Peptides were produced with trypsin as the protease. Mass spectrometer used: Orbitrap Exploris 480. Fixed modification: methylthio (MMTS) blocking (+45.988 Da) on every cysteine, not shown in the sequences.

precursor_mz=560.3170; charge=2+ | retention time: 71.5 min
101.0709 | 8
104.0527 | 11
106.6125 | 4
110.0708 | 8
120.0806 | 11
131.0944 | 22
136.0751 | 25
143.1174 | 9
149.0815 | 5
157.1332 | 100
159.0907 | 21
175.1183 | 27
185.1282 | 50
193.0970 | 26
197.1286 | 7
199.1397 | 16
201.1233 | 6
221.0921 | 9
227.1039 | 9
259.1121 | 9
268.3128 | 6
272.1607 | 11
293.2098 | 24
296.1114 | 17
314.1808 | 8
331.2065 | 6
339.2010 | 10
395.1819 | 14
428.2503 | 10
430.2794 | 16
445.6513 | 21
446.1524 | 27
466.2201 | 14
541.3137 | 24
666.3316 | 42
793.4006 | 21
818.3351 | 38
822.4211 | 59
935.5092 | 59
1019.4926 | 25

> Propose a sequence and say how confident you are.
- AILGVSLAVCK 0.99

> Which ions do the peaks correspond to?
- 157.1332: a2
- 185.1282: b2
- 201.1233: int. SL
- 272.1607: int. SLA
- 296.1114: y2
- 395.1819: y3
- 466.2201: y4
- 666.3316: y6
- 822.4211: y8
- 935.5092: y9